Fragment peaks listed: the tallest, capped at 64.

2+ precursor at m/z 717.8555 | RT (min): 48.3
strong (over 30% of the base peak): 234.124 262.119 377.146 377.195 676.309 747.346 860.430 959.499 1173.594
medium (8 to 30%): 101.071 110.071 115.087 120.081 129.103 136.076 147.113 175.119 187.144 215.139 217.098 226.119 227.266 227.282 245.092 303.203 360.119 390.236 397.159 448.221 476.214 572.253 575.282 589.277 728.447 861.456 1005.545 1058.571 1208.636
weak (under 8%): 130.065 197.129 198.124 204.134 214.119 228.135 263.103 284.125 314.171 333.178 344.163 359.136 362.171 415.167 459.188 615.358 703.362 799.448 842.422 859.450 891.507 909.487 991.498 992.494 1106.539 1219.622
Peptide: NFDVVIASPDAMR, confident, 99%
PTMs: none | Molecular formula: C62H99N17O20S | Monoisotopic mass: 1433.6973 Da | Explained intensity: 71% | Cleavages seen: 9 of 12 | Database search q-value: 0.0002 | Observed mass: 1433.696 Da | Specificity: one end was not made by the enzyme
Annotated peaks: 175.119 = y1 | 377.195 = y3 | 589.277 = y5 | 676.309 = y6 | 747.346 = y7 | 860.430 = y8 | 959.499 = y9 | 1058.571 = y10 | 1173.594 = y11 | 262.119 = b2 | 377.146 = b3 | 476.214 = b4 | 575.282 = b5 | 572.253 = y5-NH3 | 842.422 = y8-H2O | 245.092 = b2-NH3 | 359.136 = b3-H2O | 360.119 = b3-NH3 | 459.188 = b4-NH3 | 234.124 = a2 | 448.221 = a4 | 263.103 = int FD | 284.125 = int PDA | 314.171 = int DVV | 362.171 = int FDV | 415.167 = int PDAM | 120.081 = imm(F)

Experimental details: Enzyme used for proteolysis: trypsin. Fragmentation used: HCD.